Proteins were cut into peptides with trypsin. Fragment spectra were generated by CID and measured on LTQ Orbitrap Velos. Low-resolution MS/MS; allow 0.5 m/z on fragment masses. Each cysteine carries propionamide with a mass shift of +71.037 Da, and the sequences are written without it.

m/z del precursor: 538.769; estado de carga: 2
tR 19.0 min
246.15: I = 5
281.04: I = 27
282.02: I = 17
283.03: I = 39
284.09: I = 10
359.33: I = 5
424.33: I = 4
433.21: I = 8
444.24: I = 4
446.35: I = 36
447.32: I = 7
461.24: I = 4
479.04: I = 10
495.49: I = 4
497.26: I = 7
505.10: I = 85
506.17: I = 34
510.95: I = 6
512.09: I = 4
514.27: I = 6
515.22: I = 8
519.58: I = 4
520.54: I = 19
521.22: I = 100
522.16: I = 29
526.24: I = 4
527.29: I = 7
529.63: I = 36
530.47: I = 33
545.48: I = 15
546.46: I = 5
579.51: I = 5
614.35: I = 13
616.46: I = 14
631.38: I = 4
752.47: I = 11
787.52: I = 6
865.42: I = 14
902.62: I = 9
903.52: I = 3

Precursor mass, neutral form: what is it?
1075.523 Da, i.e. (m/z − 1.00728) × 2.

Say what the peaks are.
246.15,y2
359.33,y3
446.35,y4
545.48,y5
616.46,y6
787.52,y8
902.62,y9
495.49,y10^2
461.24,b5
631.38,b7
444.24,b5-NH3
514.27,b6-H2O
515.22,b6-NH3
614.35,b7-NH3
433.21,a5
529.63,p-H2O^2
447.32,y4 13C
546.46,y5 13C
903.52,y9 13C

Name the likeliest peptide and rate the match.
SSDGNAVSIAR (0.99)